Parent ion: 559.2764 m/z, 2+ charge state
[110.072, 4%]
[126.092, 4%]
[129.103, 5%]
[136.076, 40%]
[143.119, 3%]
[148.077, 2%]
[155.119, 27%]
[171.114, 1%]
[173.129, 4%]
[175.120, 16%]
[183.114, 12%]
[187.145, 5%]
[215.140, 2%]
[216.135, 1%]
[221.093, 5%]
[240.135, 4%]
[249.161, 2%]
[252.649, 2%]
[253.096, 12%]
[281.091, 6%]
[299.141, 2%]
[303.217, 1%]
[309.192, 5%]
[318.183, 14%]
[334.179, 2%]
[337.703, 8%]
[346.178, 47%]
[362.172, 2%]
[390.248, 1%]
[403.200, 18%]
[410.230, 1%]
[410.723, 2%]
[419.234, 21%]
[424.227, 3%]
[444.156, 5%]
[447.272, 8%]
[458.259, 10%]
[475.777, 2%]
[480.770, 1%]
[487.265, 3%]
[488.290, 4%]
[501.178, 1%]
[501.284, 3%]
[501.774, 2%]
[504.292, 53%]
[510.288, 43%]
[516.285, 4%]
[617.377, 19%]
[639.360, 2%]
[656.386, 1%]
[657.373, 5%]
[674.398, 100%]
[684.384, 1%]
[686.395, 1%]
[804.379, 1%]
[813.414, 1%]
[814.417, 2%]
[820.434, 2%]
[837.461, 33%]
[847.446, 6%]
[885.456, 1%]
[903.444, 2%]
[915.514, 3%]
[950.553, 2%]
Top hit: S[Phospho]LYGLGGSKR (prob. 99%)
Mods: phosphorylation on S1
Formula: C45H77N14O17P
Calculated mass: 1116.5329 Da
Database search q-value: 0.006
Precursor neutral mass: 1116.538 Da
Residues the ladder does not order: none
Fragment assignments: y_7+ at 674.40; y_5+ at 504.29; b_3-H3PO4+ at 346.18; p-H3PO4++ at 510.29; imm. Y at 136.08; y_8+ at 837.46; y_8++ at 419.23; y_6+ at 617.38; b_4-H3PO4+ at 403.20; y_1+ at 175.12; b_2-H3PO4+ at 183.11; a_2+ at 253.10; y_7++ at 337.70; y_4+ at 447.27; b_2+ at 281.09; y_6++ at 309.19; b_3+ at 444.16; y_7-NH3+ at 657.37; int YG at 221.09; b_5-H3PO4+ at 516.29; y_5-NH3+ at 487.27; int GL-CO at 143.12; y_5++ at 252.65; y_8-NH3+ at 820.43; y_9+ at 950.55; y_9++ at 475.78; int LYG at 334.18; y_8-NH3++ at 410.72; int GL at 171.11; y_7-H2O+ at 656.39; int SK at 216.14; b_4+ at 501.18; y_2+ at 303.22; y_8-H2O++ at 410.23; y_3+ at 390.25

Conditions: In terms of species, the sample is from Homo sapiens. Experimental condition: material: integrin adhesion complexes from keratinocytes; time: 72 h culture; extract: DTBP-crosslinked integrin adhesion complex isolation, in-gel trypsin digestion. Protein cleavage by trypsin. Measurements were performed with Q Exactive HF as the instrument.